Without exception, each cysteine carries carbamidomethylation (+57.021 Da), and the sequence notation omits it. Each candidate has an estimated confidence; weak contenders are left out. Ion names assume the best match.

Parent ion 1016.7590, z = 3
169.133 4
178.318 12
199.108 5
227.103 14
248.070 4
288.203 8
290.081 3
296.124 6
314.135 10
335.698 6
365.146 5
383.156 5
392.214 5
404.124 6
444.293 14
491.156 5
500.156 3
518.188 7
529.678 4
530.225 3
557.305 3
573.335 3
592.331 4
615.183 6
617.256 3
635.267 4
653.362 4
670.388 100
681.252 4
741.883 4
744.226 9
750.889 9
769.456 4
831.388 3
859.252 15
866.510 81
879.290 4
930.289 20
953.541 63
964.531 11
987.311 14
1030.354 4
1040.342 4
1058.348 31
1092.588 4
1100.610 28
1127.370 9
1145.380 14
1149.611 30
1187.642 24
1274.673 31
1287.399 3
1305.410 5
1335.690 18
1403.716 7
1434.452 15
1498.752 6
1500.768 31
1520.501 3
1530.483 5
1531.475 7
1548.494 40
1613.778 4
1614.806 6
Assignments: {"199.108": "int(PE-CO)", "227.103": "int(PE)", "248.070": "a2+", "288.203": "y2+", "290.081": "int(CE)", "296.124": "int(PES-H2O)", "314.135": "int(PES)", "335.698": "y6++", "404.124": "int(CEN)", "444.293": "y4+", "491.156": "int(SCEN)", "500.156": "b4+", "529.678": "b10++", "573.335": "y5+", "615.183": "b5+", "635.267": "int(PESSFS)", "653.362": "y6-NH3+", "670.388": "y6+", "741.883": "y14-H2O++", "744.226": "b6+", "750.889": "y14++", "769.456": "y7+", "859.252": "b7+", "866.510": "y8+", "879.290": "b16-NH3++", "930.289": "b8+", "953.541": "y9+", "987.311": "b9+", "1030.354": "a10+", "1040.342": "b10-H2O+", "1058.348": "b10+", "1100.610": "y10+", "1127.370": "b11-H2O+", "1145.380": "b11+", "1187.642": "y11+", "1274.673": "y12+", "1287.399": "b12-H2O+", "1305.410": "b12+", "1403.716": "y13+", "1434.452": "b13+", "1500.768": "y14+", "1520.501": "a14+", "1530.483": "b14-H2O+", "1531.475": "b14-NH3+", "1548.494": "b14+", "1614.806": "y15+"}
Top hit: DCSHDEDAGASCENPESSFSPVPEGVRL, 99%
Mods: only the fixed ones
Calculated mass: 3047.2509 Da
Mass error: +1.4 ppm
Intensity explained: 84%
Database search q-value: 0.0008
Organism: Homo sapiens
Observed mass: 3047.255 Da
Order not fixed by the main ion series: D1-H4, G25-V26, R27-L28

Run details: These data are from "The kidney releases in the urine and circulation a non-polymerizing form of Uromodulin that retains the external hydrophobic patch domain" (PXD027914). Organism of origin: Homo sapiens. Recorded for this sample: method: Orbitrap Fusion Lumos, chymotrypsin digest, EThcD. Digestion of the proteins employed chymotrypsin. Fragmentation | HCD.